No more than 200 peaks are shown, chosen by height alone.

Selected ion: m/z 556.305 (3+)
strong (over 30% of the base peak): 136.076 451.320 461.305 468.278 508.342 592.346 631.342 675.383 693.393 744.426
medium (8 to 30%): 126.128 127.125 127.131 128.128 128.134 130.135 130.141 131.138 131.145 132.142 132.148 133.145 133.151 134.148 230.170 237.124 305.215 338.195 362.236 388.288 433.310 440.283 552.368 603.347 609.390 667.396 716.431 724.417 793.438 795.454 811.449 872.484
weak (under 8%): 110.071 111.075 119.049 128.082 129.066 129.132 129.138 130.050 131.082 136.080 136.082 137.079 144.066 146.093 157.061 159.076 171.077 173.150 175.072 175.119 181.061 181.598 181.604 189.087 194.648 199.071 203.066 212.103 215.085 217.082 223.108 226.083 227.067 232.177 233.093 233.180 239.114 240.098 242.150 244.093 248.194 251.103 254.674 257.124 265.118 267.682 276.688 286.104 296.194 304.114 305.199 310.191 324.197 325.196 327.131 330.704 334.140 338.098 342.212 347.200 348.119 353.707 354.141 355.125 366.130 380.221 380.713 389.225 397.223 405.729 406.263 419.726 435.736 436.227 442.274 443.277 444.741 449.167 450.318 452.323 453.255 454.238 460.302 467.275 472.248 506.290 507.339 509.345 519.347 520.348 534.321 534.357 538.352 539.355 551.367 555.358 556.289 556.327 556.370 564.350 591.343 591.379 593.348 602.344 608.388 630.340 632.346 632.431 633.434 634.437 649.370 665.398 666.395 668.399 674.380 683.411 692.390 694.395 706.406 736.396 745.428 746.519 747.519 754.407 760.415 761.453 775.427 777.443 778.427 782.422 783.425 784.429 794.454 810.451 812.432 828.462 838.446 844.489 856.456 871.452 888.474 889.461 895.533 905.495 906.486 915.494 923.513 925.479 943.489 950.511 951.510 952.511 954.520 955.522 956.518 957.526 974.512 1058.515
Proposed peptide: (+304.21)-GVMTYSDTGK(+304.21) (firm, 99%)
Mods: a TMTpro tag on the N-terminus and a TMTpro tag on K10
Calculated mass: 1665.8893 Da
Explained intensity: 63%
Bond coverage: 9 of 9
Taxon: Mus musculus
Measured neutral mass: 1665.893 Da
Peptide ends: one end was not made by the enzyme
Order taken from the database: none
Peak annotations:
y1: 451.32
y2: 508.34
y2^2+: 254.67
y3: 609.39
y3^2+: 305.20
y4: 724.42
y5: 811.45
y6: 974.51
b1: 362.24
b2: 461.31
b3: 592.35
b4: 693.39
b5: 856.46
b6: 943.49
b7: 1058.52
y3-18: 591.38
y3-18^2+: 296.19
y4-18: 706.41
y4-18^2+: 353.71
y5-18: 793.44
y5-18^2+: 397.22
b4-18: 675.38
b5-18: 838.45
b6-18: 925.48
a2: 433.31
a3: 564.35
a4: 665.40
a5: 828.46
a6: 915.49
internal TG-28: 131.08
internal TG: 159.08
internal SD-28: 175.07
internal DT-28: 189.09
internal DT-18: 199.07
internal SD: 203.07
internal MT-18: 215.09
internal DT: 217.08
internal YS-28: 223.11
internal MT: 233.09
internal TY-28: 237.12
internal YS: 251.10
internal TY: 265.12
internal SDT-18: 286.10
internal SDT: 304.11
internal YSD-18: 348.12
internal YSD: 366.13
imm Y: 136.08
cleaved tag: 305.22
reporter: 126.13
reporter: 127.13
reporter: 127.13
reporter: 128.13
reporter: 128.13
reporter: 129.13
reporter: 129.14
reporter: 130.14
reporter: 130.14
reporter: 131.14
reporter: 131.15
reporter: 132.14
reporter: 132.15
reporter: 133.15
reporter: 133.15
reporter: 134.15
imm Y isotope: 137.08
y1 isotope: 452.32
y2 isotope: 509.35
b3 isotope: 593.35
b4 isotope: 694.40

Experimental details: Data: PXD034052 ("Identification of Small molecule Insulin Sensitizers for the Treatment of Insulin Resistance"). The origin of the sample is Mus musculus. The sample: multiplex: pooled TMTpro-16plex channels of mixed experimental conditions. The digestion used trypsin. MS/MS on Orbitrap Eclipse, fragmentation by HCD.